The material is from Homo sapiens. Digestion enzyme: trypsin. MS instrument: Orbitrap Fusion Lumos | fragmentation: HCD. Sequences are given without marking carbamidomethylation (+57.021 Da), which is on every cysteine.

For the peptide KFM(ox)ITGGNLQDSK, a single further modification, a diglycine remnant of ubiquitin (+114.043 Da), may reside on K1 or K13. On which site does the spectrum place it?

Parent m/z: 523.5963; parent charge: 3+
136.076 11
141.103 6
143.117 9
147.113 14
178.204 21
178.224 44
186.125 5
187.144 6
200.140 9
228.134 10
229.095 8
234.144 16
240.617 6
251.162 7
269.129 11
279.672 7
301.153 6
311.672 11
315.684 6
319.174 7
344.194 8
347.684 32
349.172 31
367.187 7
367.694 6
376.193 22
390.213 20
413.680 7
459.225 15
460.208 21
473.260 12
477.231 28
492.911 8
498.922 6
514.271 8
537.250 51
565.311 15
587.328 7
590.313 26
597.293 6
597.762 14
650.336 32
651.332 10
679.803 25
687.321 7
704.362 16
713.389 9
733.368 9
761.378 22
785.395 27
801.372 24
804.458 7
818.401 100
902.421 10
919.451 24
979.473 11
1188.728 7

There is a fit between y3 at 349.172, b3 at 537.250 and b4 at 650.336 and K1, and none between y3 at 349.172, b3 at 537.250 and b4 at 650.336 and K13. The peptide is K(gg)FM(ox)ITGGNLQDSK; the site is K1.

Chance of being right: 99%
Peak assignments: 147.113: y1 +K | 234.144: y2 +S | 349.172: y3 +D | 477.231: y4 +Q | 590.313: y5 +L | 704.362: y6 +N | 761.378: y7 +G | 818.401: y8 +G | 919.451: y9 +T | 390.213: b2 +K(gg)F | 537.250: b3 +M(ox) | 269.129: b3 2+ | 650.336: b4 +I | 376.193: b5 2+ +T | 979.473: b8 +GGN | 459.225: y4-H2O | 460.208: y4-NH3 | 687.321: y6-NH3 | 801.372: y8-NH3 | 902.421: y9-NH3 | 733.368: b5-H2O | 367.187: b5-H2O 2+ | 200.140: int(NL-CO) | 228.134: int(NL) | 229.095: int(GGN)